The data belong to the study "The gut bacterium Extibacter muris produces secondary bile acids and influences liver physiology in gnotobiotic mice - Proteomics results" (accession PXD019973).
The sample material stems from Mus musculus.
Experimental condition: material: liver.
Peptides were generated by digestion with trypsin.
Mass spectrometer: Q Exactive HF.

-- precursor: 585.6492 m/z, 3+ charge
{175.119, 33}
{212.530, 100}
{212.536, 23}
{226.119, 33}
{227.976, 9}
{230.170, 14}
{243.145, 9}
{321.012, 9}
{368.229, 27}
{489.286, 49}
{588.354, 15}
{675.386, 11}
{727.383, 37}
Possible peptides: {"[+229.1629]-SATVSPQQPQAQQR": "90%"}
Mods: a TMT 6/10/11-plex tag on the N-terminus | Calculated monoisotopic mass: 1753.9274 Da | Precursor error: -0.9 ppm | Intensity explained: 43% | Source protein: Sorbin and SH3 domain-containing protein 1 (Sorbs1, Q62417) | Protein positions: 1205-1218 | Taxon: Mus musculus | Measured neutral mass: 1753.926 Da | Order not shown by the fragments: S1-T3, P6-Q8, P9-Q13
Fragment annotation: 175.119 -> y1, 727.383 -> y6, 489.286 -> b3, 588.354 -> b4, 675.386 -> b5, 230.170 -> whole tag